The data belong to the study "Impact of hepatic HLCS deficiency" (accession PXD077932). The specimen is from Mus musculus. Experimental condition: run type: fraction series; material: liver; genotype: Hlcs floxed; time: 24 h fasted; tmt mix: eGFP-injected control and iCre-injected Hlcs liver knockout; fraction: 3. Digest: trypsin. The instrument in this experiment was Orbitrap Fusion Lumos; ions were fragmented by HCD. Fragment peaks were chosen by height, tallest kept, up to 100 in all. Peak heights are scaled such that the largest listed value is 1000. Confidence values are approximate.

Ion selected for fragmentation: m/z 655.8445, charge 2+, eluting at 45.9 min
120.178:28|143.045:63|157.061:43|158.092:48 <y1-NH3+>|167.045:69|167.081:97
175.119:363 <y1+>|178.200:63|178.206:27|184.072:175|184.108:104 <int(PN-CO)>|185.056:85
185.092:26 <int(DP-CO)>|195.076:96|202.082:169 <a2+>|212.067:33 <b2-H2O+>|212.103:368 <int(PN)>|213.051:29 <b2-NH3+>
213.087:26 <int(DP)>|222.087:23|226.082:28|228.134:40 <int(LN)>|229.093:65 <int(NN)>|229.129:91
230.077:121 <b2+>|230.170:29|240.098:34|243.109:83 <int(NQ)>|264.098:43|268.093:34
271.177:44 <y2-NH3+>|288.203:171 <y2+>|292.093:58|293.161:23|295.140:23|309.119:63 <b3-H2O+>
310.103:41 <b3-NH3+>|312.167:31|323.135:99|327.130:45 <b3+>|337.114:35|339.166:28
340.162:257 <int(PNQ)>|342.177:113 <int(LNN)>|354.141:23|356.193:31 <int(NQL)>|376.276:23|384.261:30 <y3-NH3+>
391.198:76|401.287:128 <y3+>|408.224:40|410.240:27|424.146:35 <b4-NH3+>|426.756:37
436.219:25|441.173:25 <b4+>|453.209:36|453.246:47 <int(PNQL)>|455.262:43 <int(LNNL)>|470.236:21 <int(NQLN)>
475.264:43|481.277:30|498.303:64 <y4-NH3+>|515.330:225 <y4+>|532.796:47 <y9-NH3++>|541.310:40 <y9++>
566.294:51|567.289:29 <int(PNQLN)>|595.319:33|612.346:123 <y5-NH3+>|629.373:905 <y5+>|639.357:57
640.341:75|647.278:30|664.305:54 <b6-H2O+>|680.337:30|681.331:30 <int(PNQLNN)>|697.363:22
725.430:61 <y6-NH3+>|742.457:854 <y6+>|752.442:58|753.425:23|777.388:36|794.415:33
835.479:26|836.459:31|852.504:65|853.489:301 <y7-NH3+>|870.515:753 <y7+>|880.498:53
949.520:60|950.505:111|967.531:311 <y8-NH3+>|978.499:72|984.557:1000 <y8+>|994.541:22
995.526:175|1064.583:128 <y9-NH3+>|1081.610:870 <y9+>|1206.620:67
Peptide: NDPNQLNNLIR
Match confidence: very strong
Modified residues: none | Molecular formula: C54H91N19O19 | Precursor error: +0.4 ppm | Explained intensity: 75% | Protein match: Cytidine monophosphate-N-acetylneuraminic acid hydroxylase (Cmah, Q61419) | Species: Mus musculus | Residues whose order the peaks leave open: N1-D2